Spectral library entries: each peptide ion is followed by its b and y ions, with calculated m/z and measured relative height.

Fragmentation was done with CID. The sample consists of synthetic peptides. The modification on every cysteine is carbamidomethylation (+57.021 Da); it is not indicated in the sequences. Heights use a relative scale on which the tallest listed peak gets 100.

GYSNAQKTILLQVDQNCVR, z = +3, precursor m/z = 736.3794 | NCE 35
<pre>
peak 791.346 I=100 "y6"
peak 708.896 I=64 "b13^2+"
peak 659.362 I=63 "b12^2+"
peak 890.415 I=52 "y7"
peak 1018.473 I=48 "y8"
peak 548.261 I=38 "y4"
peak 1017.010 I=38 "b18^2+"
peak 595.332 I=36 "b11^2+"
peak 830.439 I=33 "b15^2+"
peak 887.460 I=25 "b16^2+"
peak 967.475 I=22 "b17^2+"
peak 1076.573 I=19 "b10"
peak 676.320 I=19 "y5"
peak 434.218 I=18 "y3"
peak 1189.658 I=16 "b11"
peak 566.282 I=16 "y9^2+"
peak 766.409 I=15 "b14^2+"
peak 538.790 I=13 "b10^2+"
peak 509.740 I=12 "y8^2+"
peak 963.489 I=11 "b9"
peak 621.263 I=7 "b6"
peak 622.824 I=7 "y10^2+"
peak 679.366 I=7 "y11^2+"
peak 274.187 I=7 "y2"
peak 445.711 I=7 "y7^2+"
peak 950.507 I=6 "y16^2+"
peak 749.358 I=6 "b7"
peak 793.938 I=6 "y13^2+"
peak 994.023 I=6 "y17^2+"
peak 857.967 I=5 "y14^2+"
peak 493.204 I=4 "b5"
peak 1317.716 I=4 "b12"
peak 1131.557 I=4 "y9"
peak 1244.642 I=4 "y10"
peak 482.248 I=3 "b9^2+"
peak 893.486 I=2 "y15^2+"
peak 850.405 I=2 "b8"
peak 1075.555 I=2 "y18^2+"
peak 396.177 I=2 "y6^2+"
peak 375.182 I=2 "b7^2+"
peak 1416.785 I=1 "b13"
peak 308.124 I=1 "b3"
peak 422.167 I=1 "b4"
peak 425.706 I=1 "b8^2+"
peak 221.092 I=1 "b2"
peak 1531.812 I=1 "b14"
peak 1458.773 I=1 "y12"
peak 1357.726 I=1 "y11"
</pre>

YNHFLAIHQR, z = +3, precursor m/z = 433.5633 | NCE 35
<pre>
peak 511.288 I=100 "y8^2+"
peak 440.236 I=27 "y3"
peak 220.622 I=18 "y3^2+"
peak 442.759 I=17 "y7^2+"
peak 278.114 I=16 "b2"
peak 303.178 I=13 "y2"
peak 568.310 I=12 "y9^2+"
peak 746.362 I=12 "b6"
peak 624.358 I=9 "y5"
peak 415.172 I=8 "b3"
peak 553.320 I=8 "y4"
peak 277.164 I=7 "y4^2+"
peak 498.756 I=7 "b8^2+"
peak 369.224 I=7 "y6^2+"
peak 312.682 I=6 "y5^2+"
peak 737.442 I=5 "y6"
peak 373.685 I=4 "b6^2+"
peak 859.446 I=4 "b7"
peak 562.241 I=3 "b4"
peak 884.510 I=2 "y7"
peak 175.119 I=2 "y1"
peak 675.325 I=1 "b5"
peak 338.166 I=1 "b5^2+"
</pre>

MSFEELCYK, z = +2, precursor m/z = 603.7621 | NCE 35
<pre>
peak 988.444 I=100 "y7"
peak 494.726 I=76 "y7^2+"
peak 712.333 I=57 "y5"
peak 841.376 I=56 "y6"
peak 1075.476 I=54 "y8"
peak 470.207 I=49 "y3"
peak 583.291 I=41 "y4"
peak 219.080 I=17 "b2"
peak 737.317 I=17 "b6"
peak 310.176 I=13 "y2"
peak 897.348 I=13 "b7"
peak 1060.411 I=11 "b8"
peak 538.242 I=10 "y8^2+"
peak 624.233 I=10 "b5"
peak 366.148 I=5 "b3"
peak 292.149 I=1 "y4^2+"
peak 421.192 I=1 "y6^2+"
</pre>

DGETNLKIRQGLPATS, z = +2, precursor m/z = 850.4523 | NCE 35
<pre>
peak 1325.717 I=100 "b12"
peak 792.939 I=97 "y15^2+"
peak 829.453 I=61 "y8"
peak 797.931 I=50 "b15^2+"
peak 942.537 I=38 "y9"
peak 375.187 I=35 "y4"
peak 1070.632 I=27 "y10"
peak 747.407 I=26 "b14^2+"
peak 871.452 I=20 "b8"
peak 699.907 I=15 "y13^2+"
peak 630.273 I=14 "b6"
peak 1027.553 I=14 "b9"
peak 663.362 I=12 "b12^2+"
peak 1155.612 I=11 "b10"
peak 649.383 I=10 "y12^2+"
peak 1183.716 I=8 "y11"
peak 1212.633 I=8 "b11"
peak 711.889 I=8 "b13^2+"
peak 673.352 I=7 "y7"
peak 1297.759 I=7 "y12"
peak 758.368 I=6 "b7"
peak 764.428 I=4 "y14^2+"
peak 488.271 I=4 "y5"
peak 545.293 I=2 "y6"
peak 403.146 I=2 "b4"
peak 578.309 I=2 "b10^2+"
peak 592.362 I=2 "y11^2+"
peak 517.189 I=2 "b5"
peak 302.098 I=2 "b3"
peak 415.230 I=2 "y8^2+"
peak 606.820 I=2 "b11^2+"
peak 514.280 I=1 "b9^2+"
peak 436.230 I=1 "b8^2+"
peak 1493.807 I=1 "b14"
peak 278.135 I=1 "y3"
peak 1398.806 I=1 "y13"
peak 1422.770 I=1 "b13"
peak 1527.849 I=1 "y14"
</pre>

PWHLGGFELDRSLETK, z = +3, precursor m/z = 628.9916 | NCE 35
<pre>
peak 801.418 I=100 "y14^2+"
peak 619.325 I=55 "y10^2+"
peak 732.888 I=45 "y13^2+"
peak 733.420 I=45 "y6"
peak 676.346 I=32 "y12^2+"
peak 819.407 I=27 "b14^2+"
peak 534.282 I=24 "b4"
peak 591.304 I=13 "b5"
peak 869.931 I=10 "b15^2+"
peak 894.457 I=9 "y15^2+"
peak 284.139 I=9 "b2"
peak 576.777 I=8 "b10^2+"
peak 577.319 I=8 "y5"
peak 248.160 I=8 "y2"
peak 647.836 I=7 "y11^2+"
peak 421.198 I=6 "b3"
peak 754.886 I=6 "b13^2+"
peak 367.214 I=6 "y6^2+"
peak 795.394 I=5 "b7"
peak 481.269 I=5 "y8^2+"
peak 648.325 I=4 "b6"
peak 848.447 I=4 "y7"
peak 490.287 I=4 "y4"
peak 519.264 I=3 "b9^2+"
peak 654.828 I=3 "b11^2+"
peak 698.344 I=3 "b12^2+"
peak 211.103 I=2 "b3^2+"
peak 961.531 I=2 "y8"
peak 1152.547 I=1 "b10"
peak 1037.520 I=1 "b9"
peak 398.200 I=1 "b7^2+"
peak 924.436 I=1 "b8"
peak 1090.574 I=1 "y9"
peak 1351.685 I=1 "y12"
peak 296.156 I=1 "b5^2+"
peak 377.203 I=1 "y3"
peak 189.105 I=1 "y3^2+"
peak 1464.769 I=1 "y13"
peak 289.163 I=1 "y5^2+"
peak 1294.664 I=1 "y11"
</pre>